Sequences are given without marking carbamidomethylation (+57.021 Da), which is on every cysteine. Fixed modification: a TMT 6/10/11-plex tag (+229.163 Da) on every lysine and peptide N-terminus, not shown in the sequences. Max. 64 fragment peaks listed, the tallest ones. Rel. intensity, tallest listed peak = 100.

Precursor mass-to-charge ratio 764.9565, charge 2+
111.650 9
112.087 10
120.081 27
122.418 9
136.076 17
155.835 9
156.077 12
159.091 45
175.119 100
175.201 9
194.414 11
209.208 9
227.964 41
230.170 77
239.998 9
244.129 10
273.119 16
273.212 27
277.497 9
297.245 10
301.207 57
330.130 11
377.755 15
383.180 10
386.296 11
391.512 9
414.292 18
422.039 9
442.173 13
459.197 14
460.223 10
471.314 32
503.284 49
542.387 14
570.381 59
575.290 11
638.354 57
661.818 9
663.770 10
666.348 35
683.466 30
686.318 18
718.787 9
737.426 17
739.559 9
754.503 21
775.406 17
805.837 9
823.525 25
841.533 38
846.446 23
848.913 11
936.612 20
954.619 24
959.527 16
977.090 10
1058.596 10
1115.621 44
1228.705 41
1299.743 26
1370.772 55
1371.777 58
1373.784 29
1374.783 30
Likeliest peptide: ALGVLASLVWDR, very strong
Mods: only the fixed ones; Calculated monoisotopic mass: 1527.8976 Da; Mass error: +0.6 ppm; Residues the ladder does not order: V9-D11
Matched peaks:
m/z 175.119: y1
m/z 575.290: y4
m/z 775.406: y6
m/z 846.446: y7
m/z 959.527: y8
m/z 1058.596: y9
m/z 1115.621: y10
m/z 1228.705: y11
m/z 301.207: b1
m/z 414.292: b2
m/z 471.314: b3
m/z 570.381: b4
m/z 683.466: b5
m/z 754.503: b6
m/z 841.533: b7
m/z 954.619: b8
m/z 273.119: y2-NH3
m/z 459.197: y3-NH3
m/z 823.525: b7-H2O
m/z 936.612: b8-H2O
m/z 273.212: a1
m/z 386.296: a2
m/z 542.387: a4
m/z 112.087: imm R-NH3
m/z 159.091: imm W
m/z 230.170: cleaved tag

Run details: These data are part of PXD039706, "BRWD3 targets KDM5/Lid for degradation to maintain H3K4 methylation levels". Sampled organism(s): Drosophila melanogaster. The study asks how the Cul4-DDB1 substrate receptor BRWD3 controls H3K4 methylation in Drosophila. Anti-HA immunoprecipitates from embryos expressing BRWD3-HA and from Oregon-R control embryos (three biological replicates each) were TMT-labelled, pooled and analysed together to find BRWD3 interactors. The sample: material: embryos; time: 18-24 h after egg laying; extract: anti-HA immunoprecipitation; mixed conditions: BRWD3-HA IP and Oregon-R control IP, 3 replicates each. Enzyme: trypsin. Run on Orbitrap Fusion, fragmented with HCD.